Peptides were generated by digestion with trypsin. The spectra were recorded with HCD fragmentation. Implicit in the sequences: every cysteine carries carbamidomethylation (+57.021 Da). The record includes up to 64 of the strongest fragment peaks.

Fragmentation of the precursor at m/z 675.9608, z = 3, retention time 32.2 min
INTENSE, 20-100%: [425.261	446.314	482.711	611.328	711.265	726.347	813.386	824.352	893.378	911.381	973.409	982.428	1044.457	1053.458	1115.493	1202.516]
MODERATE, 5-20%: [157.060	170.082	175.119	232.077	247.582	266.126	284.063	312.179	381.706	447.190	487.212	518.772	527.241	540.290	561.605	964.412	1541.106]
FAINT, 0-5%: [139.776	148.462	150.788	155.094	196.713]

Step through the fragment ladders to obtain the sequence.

Precursor neutral mass is 2024.861 Da (m/z 675.9608, charge state 3+).

In the y series, reading runs from the C-terminus and begins at water plus a proton (19.018):
y1 175.119: +156.101 = R
y2 312.179: +137.060 = H
y3 425.261: +113.082 = L/I
y4 540.290: +115.029 = D
y5 611.328: +71.038 = A
y6 726.347: +115.019 = D
y7 813.386: +87.039 = S
y8 973.409: +160.023 = C(+57.02)
y9 1044.457: +71.048 = A
y10 1115.493: +71.036 = A
y11 1202.516: +87.023 = S
Difference between MH+ and the last y ion: 823.35 = a gap of unknown composition

b ions in order from the N-terminus, measured from a proton (1.007):
b2 266.126: +265.119 = maybe H + Q; order not shown
b? 711.265: +445.139 = a gap of unknown composition
b? 824.352: +113.087 = L/I
b? 911.381: +87.029 = S
b? 982.428: +71.047 = A
b? 1053.458: +71.030 = A

Partial sequence: <gap 265.119><gap 445.139>LSAACSDADLHR. I and L are not distinguished.

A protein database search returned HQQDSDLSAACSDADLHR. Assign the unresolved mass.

265.119: HQ, 265.117 by calculation
445.139: QDSD, 445.144 by calculation
Its calculated mass is 2024.861 Da, and the precursor gives 2024.861.

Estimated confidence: secure
Ion assignments:
- 813.386: y7
- 973.409: y8
- 711.265: b6
- 1044.457: y9
- 893.378: b8-H2O
- 726.347: y6
- 611.328: y5
- 425.261: y3
- 1053.458: b10
- 982.428: b9
- 1115.493: y10
- 911.381: b8
- 482.711: b9-H2O 2+
- 824.352: b7
- 1202.516: y11
- 447.190: b8-H2O 2+
- 175.119: y1
- 964.412: b9-H2O
- 540.290: y4
- 487.212: y8 2+
- 266.126: b2
- 312.179: y2
- 232.077: int(AC)
- 527.241: b10 2+